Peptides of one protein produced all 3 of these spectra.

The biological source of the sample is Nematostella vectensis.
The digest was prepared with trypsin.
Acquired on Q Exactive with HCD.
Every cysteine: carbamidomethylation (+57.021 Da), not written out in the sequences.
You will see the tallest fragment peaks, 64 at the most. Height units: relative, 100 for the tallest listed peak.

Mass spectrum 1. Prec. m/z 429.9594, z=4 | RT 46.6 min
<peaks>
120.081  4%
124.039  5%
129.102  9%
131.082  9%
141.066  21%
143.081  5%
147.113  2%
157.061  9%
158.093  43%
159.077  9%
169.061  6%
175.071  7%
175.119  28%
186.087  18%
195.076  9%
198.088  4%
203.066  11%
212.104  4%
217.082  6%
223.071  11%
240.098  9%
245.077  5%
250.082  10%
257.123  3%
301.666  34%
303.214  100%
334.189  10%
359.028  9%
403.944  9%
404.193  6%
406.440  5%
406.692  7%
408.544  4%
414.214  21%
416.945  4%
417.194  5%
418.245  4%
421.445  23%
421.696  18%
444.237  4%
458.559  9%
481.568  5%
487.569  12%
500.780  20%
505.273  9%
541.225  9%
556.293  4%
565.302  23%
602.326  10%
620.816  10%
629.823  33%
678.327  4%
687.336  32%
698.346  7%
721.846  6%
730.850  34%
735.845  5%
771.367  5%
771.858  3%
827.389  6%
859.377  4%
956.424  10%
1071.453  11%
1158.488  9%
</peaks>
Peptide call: NAASDEELREPSDKR
Chance of being right: 99%
Fragment annotation:
<peaks>
120.081  4% <?>
124.039  5% <?>
129.102  9% <?>
131.082  9% <int. AS-CO>
141.066  21% <int. AS-H2O>
143.081  5% <int. AA>
147.113  2% <?>
157.061  9% <?>
158.093  43% <a2>
159.077  9% <int. AS>
169.061  6% <b2-NH3>
175.071  7% <int. SD-CO>
175.119  28% <y1>
186.087  18% <b2>
195.076  9% <?>
198.088  4% <?>
203.066  11% <int. SD>
212.104  4% <?>
217.082  6% <int. DE-CO>
223.071  11% <?>
240.098  9% <b3-NH3>
245.077  5% <int. DE>
250.082  10% <?>
257.123  3% <b3>
301.666  34% <y5++>
303.214  100% <y2>
334.189  10% <y8+++>
359.028  9% <?>
403.944  9% <?>
404.193  6% <?>
406.440  5% <?>
406.692  7% <?>
408.544  4% <?>
414.214  21% <?>
416.945  4% <?>
417.194  5% <?>
418.245  4% <y3>
421.445  23% <?>
421.696  18% <?>
444.237  4% <y7++>
458.559  9% <y11+++>
481.568  5% <?>
487.569  12% <y12+++>
500.780  20% <y8++>
505.273  9% <y4>
541.225  9% <?>
556.293  4% <y9-H2O++>
565.302  23% <y9++>
602.326  10% <y5>
620.816  10% <y10-H2O++>
629.823  33% <y10++>
678.327  4% <y11-H2O++>
687.336  32% <y11++>
698.346  7% <?>
721.846  6% <y12-H2O++>
730.850  34% <y12++>
735.845  5% <?>
771.367  5% <?>
771.858  3% <b14++>
827.389  6% <?>
859.377  4% <?>
956.424  10% <?>
1071.453  11% <?>
1158.488  9% <?>
</peaks>

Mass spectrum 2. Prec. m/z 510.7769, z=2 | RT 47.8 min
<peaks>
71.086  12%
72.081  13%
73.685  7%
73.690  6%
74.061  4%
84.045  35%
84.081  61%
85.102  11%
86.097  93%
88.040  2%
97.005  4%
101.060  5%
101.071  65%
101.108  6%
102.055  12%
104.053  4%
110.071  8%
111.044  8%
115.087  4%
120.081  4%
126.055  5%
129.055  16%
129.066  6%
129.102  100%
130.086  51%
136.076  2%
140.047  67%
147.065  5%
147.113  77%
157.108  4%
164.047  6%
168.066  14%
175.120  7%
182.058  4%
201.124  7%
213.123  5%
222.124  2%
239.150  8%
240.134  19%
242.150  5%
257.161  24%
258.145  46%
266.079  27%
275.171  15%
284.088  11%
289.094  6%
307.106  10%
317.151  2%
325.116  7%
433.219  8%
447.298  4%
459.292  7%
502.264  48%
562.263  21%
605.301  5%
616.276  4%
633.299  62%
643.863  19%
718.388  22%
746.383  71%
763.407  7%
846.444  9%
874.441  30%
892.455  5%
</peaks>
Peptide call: RFEEALQK
Chance of being right: 99%
Fragment annotation:
<peaks>
71.086  12% <?>
72.081  13% <?>
73.685  7% <?>
73.690  6% <?>
74.061  4% <?>
84.045  35% <E-H2O immonium>
84.081  61% <K-NH3 immonium>
85.102  11% <?>
86.097  93% <L/I immonium>
88.040  2% <?>
97.005  4% <?>
101.060  5% <?>
101.071  65% <Q immonium>
101.108  6% <K immonium>
102.055  12% <E immonium>
104.053  4% <?>
110.071  8% <?>
111.044  8% <?>
115.087  4% <?>
120.081  4% <F immonium>
126.055  5% <?>
129.055  16% <?>
129.066  6% <?>
129.102  100% <y1-H2O>
130.086  51% <y1-NH3>
136.076  2% <?>
140.047  67% <?>
147.065  5% <?>
147.113  77% <y1>
157.108  4% <?>
164.047  6% <?>
168.066  14% <?>
175.120  7% <?>
182.058  4% <?>
201.124  7% <?>
213.123  5% <?>
222.124  2% <?>
239.150  8% <?>
240.134  19% <?>
242.150  5% <int. LQ>
257.161  24% <y2-H2O>
258.145  46% <y2-NH3>
266.079  27% <?>
275.171  15% <y2>
284.088  11% <?>
289.094  6% <?>
307.106  10% <?>
317.151  2% <b5++>
325.116  7% <?>
433.219  8% <b3>
447.298  4% <?>
459.292  7% <y4>
502.264  48% <precursor-NH3++>
562.263  21% <b4>
605.301  5% <a5>
616.276  4% <b5-NH3>
633.299  62% <b5>
643.863  19% <?>
718.388  22% <a6>
746.383  71% <b6>
763.407  7% <?>
846.444  9% <a7>
874.441  30% <b7>
892.455  5% <?>
</peaks>

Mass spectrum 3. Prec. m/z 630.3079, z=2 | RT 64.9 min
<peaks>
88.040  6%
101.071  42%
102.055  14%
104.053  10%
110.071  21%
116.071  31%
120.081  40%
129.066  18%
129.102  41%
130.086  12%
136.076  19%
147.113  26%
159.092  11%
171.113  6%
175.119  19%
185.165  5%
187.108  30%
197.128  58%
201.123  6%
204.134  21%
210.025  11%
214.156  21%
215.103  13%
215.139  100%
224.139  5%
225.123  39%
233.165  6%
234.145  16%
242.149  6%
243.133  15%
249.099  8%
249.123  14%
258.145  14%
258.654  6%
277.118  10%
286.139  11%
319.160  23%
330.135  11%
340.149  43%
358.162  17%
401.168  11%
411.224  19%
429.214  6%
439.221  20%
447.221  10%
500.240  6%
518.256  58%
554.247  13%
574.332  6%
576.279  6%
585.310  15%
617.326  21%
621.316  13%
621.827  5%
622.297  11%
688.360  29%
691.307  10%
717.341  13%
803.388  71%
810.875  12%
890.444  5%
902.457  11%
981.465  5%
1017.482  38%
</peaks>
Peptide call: EIDVDAVAQDGK
Chance of being right: 99%
Fragment annotation:
<peaks>
88.040  6% <D immonium>
101.071  42% <Q immonium>
102.055  14% <a1>
104.053  10% <?>
110.071  21% <?>
116.071  31% <?>
120.081  40% <?>
129.066  18% <?>
129.102  41% <y1-H2O>
130.086  12% <y1-NH3>
136.076  19% <?>
147.113  26% <y1>
159.092  11% <?>
171.113  6% <int. AV>
175.119  19% <?>
185.165  5% <?>
187.108  30% <y2-NH3>
197.128  58% <?>
201.123  6% <?>
204.134  21% <y2>
210.025  11% <?>
214.156  21% <?>
215.103  13% <int. DV>
215.139  100% <a2>
224.139  5% <?>
225.123  39% <b2-H2O>
233.165  6% <?>
234.145  16% <?>
242.149  6% <int. AVA>
243.133  15% <b2>
249.099  8% <?>
249.123  14% <?>
258.145  14% <?>
258.654  6% <?>
277.118  10% <?>
286.139  11% <int. VDA>
319.160  23% <y3>
330.135  11% <?>
340.149  43% <b3-H2O>
358.162  17% <b3>
401.168  11% <int. DVDA>
411.224  19% <?>
429.214  6% <y4-H2O>
439.221  20% <b4-H2O>
447.221  10% <y4>
500.240  6% <y5-H2O>
518.256  58% <y5>
554.247  13% <b5-H2O>
574.332  6% <?>
576.279  6% <?>
585.310  15% <?>
617.326  21% <y6>
621.316  13% <?>
621.827  5% <?>
622.297  11% <?>
688.360  29% <y7>
691.307  10% <?>
717.341  13% <?>
803.388  71% <y8>
810.875  12% <?>
890.444  5% <?>
902.457  11% <y9>
981.465  5% <?>
1017.482  38% <y10>
</peaks>

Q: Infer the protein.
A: Multifunctional protein CAD (NEMVEDRAFT_v1g189113, A7SF31).